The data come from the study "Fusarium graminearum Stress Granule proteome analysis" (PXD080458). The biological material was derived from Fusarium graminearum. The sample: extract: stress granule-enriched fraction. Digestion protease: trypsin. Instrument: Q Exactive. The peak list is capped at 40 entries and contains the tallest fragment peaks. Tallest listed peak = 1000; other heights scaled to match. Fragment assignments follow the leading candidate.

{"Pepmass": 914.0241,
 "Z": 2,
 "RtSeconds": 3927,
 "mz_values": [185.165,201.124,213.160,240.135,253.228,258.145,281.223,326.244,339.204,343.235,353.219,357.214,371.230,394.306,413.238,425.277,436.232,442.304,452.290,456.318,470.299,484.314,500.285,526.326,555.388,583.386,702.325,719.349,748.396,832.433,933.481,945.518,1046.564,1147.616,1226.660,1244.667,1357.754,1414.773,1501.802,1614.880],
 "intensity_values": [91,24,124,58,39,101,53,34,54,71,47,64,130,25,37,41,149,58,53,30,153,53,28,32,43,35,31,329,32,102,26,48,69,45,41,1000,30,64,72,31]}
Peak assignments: 436.23 (y3+ +FNR), 719.35 (y6+ +PAD), 832.43 (y7+ +L), 945.52 (y8+ +L), 1046.56 (y9+ +T), 1147.62 (y10+ +T), 1244.67 (y11+ +P), 1357.75 (y12+ +L), 1414.77 (y13+ +G), 1501.80 (y14+ +S), 1614.88 (y15+ +L), 213.16 (b2+ +LV), 326.24 (b3+ +L), 470.30 (b5+ +SG), 583.39 (b6+ +L), 702.33 (y6-NH3+), 1226.66 (y11-H2O+), 452.29 (b5-H2O+), 185.17 (a2+), 442.30 (a5+), 555.39 (a6+), 201.12 (internal-LS), 240.14 (internal-LSG-H2O), 258.15 (internal-LSG), 357.21 (internal-VLSG), 371.23 (internal-LSGL), 413.24 (internal-LPTT), 425.28 (internal-TLLP), 526.33 (internal-PTTLL)
Likeliest peptide: LVLSGLPTTLLPADFNR [almost certain]
Error: +1.9 ppm | From protein: Uncharacterized protein (FUG_LOCUS356196, A0A4U9FCJ0) | Protein positions: 90-106 | Organism: Gibberella zeae